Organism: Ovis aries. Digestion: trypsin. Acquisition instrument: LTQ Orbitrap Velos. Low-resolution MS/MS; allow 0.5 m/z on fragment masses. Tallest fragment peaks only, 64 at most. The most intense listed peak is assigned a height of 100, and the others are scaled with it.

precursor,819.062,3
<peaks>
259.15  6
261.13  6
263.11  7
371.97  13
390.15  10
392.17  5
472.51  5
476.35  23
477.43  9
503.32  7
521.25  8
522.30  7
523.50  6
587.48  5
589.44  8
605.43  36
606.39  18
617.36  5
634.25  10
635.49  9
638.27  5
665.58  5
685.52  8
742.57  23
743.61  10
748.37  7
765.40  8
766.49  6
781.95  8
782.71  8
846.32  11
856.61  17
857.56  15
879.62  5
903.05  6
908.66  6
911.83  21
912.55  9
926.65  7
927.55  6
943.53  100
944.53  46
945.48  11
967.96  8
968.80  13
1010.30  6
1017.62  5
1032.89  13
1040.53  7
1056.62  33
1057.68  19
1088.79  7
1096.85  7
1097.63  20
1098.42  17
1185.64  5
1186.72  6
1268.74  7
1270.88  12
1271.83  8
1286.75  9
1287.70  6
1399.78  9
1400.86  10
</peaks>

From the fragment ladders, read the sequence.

For precursor m/z 819.062 and charge 3+: neutral mass 2454.164 Da.

Stepping through the y ions from the C-terminus, beginning from water plus a proton (19.018):
y ion 476.35: +457.33 = a gap, left open
y ion 605.43: +129.08 = E
y ion 742.57: +137.14 = H
y ion 856.61: +114.04 = N
y ion 943.53: +86.92 = S
y ion 1056.62: +113.09 = L/I
y ion 1270.88: +214.26 = perhaps D + V, or L/I + T (order unknown)
The last y ion falls 1184.29 short of MH+, which corresponds to a gap, left open

b series (read from the N-terminus; start 1.007, a proton):
b2 263.11: +262.10 = perhaps D + F, or D + M(+15.99), or M + M, or V + Y (order unknown)
b3 392.17: +129.06 = E
b4 521.25: +129.08 = E
b5 634.25: +113.00 = L/I
b6 765.40: +131.15 = M
b ion 1185.64: +420.24 = a gap, left open
b ion 1286.75: +101.11 = T

Across the two ladders, b 1286.75 to the complement of y 1056.62: 112.81 = L/I

Sequence with mass gaps: {262.10}EELM{420.24}TLLSNHE{457.33}. L stands for leucine or isoleucine, which have the same mass.

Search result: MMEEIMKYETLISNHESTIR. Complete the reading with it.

262.10: MM, 262.081 by calculation
420.24: KYE, 420.201 by calculation
457.33: STIR, 457.265 by calculation
Its calculated mass is 2454.159 Da, and the precursor gives 2454.164.

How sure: 99%
Identified fragments:
  263.11 b2
  371.97 y6^2+
  392.17 b3
  472.51 y8^2+
  476.35 y4
  477.43 y4 iso1
  503.32 b4-18
  521.25 b4
  587.48 y5-18
  605.43 y5
  634.25 b5
  742.57 y6
  743.61 y6 iso1
  765.40 b6
  781.95 y13^2+
  846.32 y14^2+
  856.61 y7
  911.83 y15^2+
  943.53 y8
  944.53 y8 iso1
  1032.89 y17^2+
  1056.62 y9
  1057.68 y9 iso1
  1185.64 b9
  1270.88 y11
  1271.83 y11 iso1
  1286.75 b10
  1287.70 b10 iso1
  1399.78 y12 or b11